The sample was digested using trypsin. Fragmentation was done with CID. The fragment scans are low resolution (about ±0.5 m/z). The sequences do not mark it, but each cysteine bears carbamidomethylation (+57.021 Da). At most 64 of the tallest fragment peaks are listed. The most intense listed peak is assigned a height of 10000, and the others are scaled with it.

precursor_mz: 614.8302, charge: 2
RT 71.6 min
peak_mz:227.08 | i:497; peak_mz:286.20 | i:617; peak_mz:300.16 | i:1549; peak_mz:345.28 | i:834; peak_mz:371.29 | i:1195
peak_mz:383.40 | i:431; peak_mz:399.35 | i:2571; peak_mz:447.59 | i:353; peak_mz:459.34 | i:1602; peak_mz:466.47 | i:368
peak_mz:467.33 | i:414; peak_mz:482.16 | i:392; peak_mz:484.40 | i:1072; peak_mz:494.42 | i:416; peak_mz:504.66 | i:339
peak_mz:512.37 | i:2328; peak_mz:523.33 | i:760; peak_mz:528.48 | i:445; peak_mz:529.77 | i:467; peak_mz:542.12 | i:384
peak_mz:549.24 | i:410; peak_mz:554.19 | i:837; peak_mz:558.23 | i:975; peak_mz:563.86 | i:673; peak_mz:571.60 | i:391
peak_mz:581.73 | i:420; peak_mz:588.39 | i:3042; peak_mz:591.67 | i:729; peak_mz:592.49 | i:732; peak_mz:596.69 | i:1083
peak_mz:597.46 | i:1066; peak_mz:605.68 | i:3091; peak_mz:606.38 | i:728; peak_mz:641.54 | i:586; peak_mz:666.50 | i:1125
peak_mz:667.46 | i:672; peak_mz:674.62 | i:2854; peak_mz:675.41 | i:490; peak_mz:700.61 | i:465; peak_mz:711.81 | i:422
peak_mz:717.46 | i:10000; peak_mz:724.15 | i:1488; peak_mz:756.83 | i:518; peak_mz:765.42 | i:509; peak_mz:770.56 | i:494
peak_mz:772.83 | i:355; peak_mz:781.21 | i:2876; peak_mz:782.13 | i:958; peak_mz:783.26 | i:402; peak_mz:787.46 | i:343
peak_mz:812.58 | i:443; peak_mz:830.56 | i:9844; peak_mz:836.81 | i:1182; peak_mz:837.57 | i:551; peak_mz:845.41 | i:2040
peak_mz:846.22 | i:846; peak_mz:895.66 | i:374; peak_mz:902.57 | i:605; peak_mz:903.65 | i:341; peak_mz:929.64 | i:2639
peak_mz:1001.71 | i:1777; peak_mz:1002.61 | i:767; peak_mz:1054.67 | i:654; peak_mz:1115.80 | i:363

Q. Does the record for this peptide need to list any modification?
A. None.

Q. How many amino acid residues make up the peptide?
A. It contains 11 residues.

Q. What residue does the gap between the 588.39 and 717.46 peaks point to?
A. The peaks are 129.07 apart, matching glutamate (E) with residue mass 129.04.

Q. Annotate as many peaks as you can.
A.
300.16 → b3
345.28 → y3
371.29 → a4
399.35 → b4
459.34 → y4
484.40 → a5
494.42 → b5-18
512.37 → b5
558.23 → y10^2+
588.39 → y5
605.68 → precursor-18^2+
641.54 → b6
717.46 → y6
770.56 → b7
812.58 → y7-18
830.56 → y7
929.64 → y8
1054.67 → b10

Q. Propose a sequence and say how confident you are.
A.
  LGEVIEENGLR 99%

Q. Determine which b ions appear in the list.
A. b3, b4, b5, b6, b7 and b10.